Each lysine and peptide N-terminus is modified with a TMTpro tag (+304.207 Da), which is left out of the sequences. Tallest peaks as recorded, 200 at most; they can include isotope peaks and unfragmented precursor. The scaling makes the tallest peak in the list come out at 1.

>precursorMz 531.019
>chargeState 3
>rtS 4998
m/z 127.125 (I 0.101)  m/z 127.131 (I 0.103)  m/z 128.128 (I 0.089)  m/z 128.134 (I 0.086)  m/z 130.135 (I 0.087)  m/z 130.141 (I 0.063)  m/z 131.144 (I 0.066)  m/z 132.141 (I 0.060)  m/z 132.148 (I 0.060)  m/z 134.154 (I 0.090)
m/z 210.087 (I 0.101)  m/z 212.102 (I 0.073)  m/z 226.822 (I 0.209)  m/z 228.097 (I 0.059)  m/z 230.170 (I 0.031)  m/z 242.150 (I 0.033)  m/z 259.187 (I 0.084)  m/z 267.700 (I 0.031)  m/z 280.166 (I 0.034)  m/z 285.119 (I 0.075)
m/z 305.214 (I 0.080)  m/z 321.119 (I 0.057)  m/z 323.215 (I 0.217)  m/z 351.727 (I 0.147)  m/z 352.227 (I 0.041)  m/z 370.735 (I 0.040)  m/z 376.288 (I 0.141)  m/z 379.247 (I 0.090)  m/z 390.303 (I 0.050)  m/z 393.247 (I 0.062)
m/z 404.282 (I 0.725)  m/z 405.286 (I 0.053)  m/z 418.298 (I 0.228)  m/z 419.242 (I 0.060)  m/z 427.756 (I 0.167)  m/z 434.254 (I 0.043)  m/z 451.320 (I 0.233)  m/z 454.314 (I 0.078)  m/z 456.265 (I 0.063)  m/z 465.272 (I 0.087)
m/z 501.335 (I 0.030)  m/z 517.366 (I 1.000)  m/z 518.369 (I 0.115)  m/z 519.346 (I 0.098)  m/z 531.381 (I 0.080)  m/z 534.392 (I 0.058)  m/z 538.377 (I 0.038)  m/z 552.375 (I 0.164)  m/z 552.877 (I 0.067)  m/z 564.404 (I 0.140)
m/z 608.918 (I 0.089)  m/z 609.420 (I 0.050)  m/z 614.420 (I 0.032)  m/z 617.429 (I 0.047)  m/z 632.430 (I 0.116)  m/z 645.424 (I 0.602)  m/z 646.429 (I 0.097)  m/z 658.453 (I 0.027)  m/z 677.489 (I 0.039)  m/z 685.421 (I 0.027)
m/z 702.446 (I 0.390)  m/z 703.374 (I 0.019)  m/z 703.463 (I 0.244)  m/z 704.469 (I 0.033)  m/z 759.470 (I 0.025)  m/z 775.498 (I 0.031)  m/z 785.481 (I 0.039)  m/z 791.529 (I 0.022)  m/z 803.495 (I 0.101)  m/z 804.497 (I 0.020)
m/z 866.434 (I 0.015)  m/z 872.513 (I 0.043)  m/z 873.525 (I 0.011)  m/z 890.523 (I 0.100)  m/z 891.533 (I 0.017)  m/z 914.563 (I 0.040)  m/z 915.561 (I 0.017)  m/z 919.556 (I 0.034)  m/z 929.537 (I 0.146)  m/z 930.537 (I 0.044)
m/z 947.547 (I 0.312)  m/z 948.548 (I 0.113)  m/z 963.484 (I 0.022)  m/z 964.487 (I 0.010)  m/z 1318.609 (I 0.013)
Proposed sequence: LTIAPNLLK (confidence 0.99)
Mods: only the fixed ones | Chemical formula: C62[13C]14H133N13[15N]4O18 | Bonds covered: 8 of 8 | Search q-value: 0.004 | Observed mass: 1590.035 Da | Residues the ladder does not order: none
Identified fragments: 127.125 -> reporter ion, 127.131 -> reporter ion, 128.128 -> reporter ion, 128.134 -> reporter ion, 130.135 -> reporter ion, 130.141 -> reporter ion, 131.144 -> reporter ion, 132.141 -> reporter ion, 132.148 -> reporter ion, 134.154 -> reporter ion, 305.214 -> tag ion, 390.303 -> a_1, 418.298 -> b_1, 451.320 -> y_1, 501.335 -> b_2-H2O, 519.346 -> b_2, 564.404 -> y_2, 614.420 -> b_3-H2O, 632.430 -> b_3, 677.489 -> y_3, 703.463 -> b_4, 704.469 -> b_4 isotope, 791.529 -> y_4, 914.563 -> b_6, 915.561 -> b_6 isotope

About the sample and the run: Enzymatic digestion was performed using trypsin. Data were collected on Orbitrap Fusion Lumos.